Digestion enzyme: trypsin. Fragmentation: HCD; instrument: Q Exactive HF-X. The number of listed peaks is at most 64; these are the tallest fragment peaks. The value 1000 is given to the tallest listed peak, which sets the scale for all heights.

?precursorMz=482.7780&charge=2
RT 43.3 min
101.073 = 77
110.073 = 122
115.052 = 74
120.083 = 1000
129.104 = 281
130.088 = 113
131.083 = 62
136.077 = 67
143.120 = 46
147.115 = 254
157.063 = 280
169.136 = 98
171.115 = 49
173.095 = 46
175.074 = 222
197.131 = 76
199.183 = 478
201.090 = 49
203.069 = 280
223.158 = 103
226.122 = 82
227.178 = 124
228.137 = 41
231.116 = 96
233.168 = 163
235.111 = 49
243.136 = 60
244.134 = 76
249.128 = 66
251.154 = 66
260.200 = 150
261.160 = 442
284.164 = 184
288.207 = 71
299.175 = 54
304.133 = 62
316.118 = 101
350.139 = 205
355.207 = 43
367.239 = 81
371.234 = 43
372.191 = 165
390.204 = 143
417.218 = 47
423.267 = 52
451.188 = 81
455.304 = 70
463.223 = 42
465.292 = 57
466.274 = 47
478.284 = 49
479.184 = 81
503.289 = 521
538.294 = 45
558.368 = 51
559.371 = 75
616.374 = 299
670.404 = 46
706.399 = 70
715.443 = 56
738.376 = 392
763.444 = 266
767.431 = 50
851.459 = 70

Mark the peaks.
199.183: a2
738.376: y6
129.104: y1-H2O
147.115: y1
260.200: y2
227.178: b2
130.088: y1-NH3
316.118: AED internal
479.184: AEDY internal
851.459: y7
136.077: immonium Y
423.267: y3
538.294: y4

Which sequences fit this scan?
LIAEDYIK
Chance of being right: 99%
Another precursor seems to contribute: SDFLLENK, charge 2, m/z 483.26; its peaks: b2 203.069, y2 261.160, b3 350.139, y3 390.204, b4 463.223, y4 503.289, y5 616.374, y6 763.444